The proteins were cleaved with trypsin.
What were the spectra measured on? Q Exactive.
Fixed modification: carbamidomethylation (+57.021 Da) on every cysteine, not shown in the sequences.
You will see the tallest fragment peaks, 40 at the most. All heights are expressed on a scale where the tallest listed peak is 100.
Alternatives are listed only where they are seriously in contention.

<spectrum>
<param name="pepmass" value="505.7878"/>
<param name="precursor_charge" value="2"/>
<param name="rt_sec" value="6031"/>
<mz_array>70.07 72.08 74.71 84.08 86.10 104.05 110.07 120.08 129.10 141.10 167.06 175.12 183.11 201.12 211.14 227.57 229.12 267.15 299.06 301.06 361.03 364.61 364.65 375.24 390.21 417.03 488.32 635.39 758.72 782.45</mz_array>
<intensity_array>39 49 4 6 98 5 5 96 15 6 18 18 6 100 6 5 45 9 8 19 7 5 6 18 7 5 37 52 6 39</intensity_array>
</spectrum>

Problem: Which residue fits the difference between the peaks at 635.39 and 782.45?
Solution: The gap amounts to 147.06; the matching residue is phenylalanine (F) at residue mass 147.07.

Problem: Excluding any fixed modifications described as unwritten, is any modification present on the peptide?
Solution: None.

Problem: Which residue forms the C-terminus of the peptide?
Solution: Arginine, symbol R.

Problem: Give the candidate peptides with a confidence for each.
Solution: DLFFLLSR
Certainty: high

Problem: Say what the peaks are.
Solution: 201.12 (a2), 86.10 (Imm-L/I), 120.08 (Imm-F), 635.39 (y5), 229.12 (b2), 782.45 (y6), 488.32 (y4), 175.12 (y1), 375.24 (y3)